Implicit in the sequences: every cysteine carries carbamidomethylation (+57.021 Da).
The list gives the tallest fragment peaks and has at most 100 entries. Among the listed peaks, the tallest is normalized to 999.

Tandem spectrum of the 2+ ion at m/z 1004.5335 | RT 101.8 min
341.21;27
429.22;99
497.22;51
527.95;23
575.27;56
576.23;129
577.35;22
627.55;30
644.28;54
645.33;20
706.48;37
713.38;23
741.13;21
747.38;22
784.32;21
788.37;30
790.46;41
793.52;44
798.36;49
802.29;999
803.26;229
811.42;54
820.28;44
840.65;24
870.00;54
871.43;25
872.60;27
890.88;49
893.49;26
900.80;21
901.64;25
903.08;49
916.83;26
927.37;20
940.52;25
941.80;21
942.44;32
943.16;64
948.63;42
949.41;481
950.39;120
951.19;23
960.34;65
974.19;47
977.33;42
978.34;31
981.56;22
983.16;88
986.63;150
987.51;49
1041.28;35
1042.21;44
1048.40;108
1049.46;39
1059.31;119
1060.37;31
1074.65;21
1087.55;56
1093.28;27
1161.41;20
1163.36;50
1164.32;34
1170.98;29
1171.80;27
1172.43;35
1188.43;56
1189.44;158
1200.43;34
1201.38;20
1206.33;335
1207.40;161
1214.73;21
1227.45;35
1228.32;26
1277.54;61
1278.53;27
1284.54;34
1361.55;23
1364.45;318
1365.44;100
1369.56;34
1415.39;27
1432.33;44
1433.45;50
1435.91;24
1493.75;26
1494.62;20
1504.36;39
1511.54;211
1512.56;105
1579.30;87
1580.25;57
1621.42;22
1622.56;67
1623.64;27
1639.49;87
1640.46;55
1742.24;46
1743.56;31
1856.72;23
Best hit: IGVVQFSNDVFPEFYLK(+6), secure, 99%
Calculated mass: 2007.0449 Da | Explained intensity: 66% | Backbone bonds with an ion: 10 of 16 | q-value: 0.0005 | Source protein: Collagen alpha-3(VI) chain (Col6a3, E9PWQ3) | Organism: Mus musculus | Measured neutral mass: 2007.052 Da | Residues the ladder does not order: I1-V4, P12-E13, Y15-K17
Annotation:
a4: 341.21
y3: 429.22
b5: 497.22
y4: 576.23
y4 iso1: 577.35
b6: 644.28
b6 iso1: 645.33
b7-H2O: 713.38
y6-H2O: 784.32
y6: 802.29
y6 iso1: 803.26
b9-H2O: 942.44
y7: 949.41
y7 iso1: 950.39
b9: 960.34
b10-H2O: 1041.28
y8: 1048.40
y8 iso1: 1049.46
b10: 1059.31
b10 iso1: 1060.37
y9: 1163.36
y9 iso1: 1164.32
b11-H2O: 1188.43
b11-NH3: 1189.44
b11: 1206.33
b11 iso1: 1207.40
y10: 1277.54
y10 iso1: 1278.53
y11: 1364.45
y11 iso1: 1365.44
y12: 1511.54
y12 iso1: 1512.56
y13-NH3: 1622.56
y13-NH3 iso1: 1623.64
y13: 1639.49
y13 iso1: 1640.46

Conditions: The sample comes from Mus musculus. The proteins had been digested by trypsin. Spectrometer: LTQ Orbitrap. Fragments were measured at unit resolution, so match them within 0.5 m/z.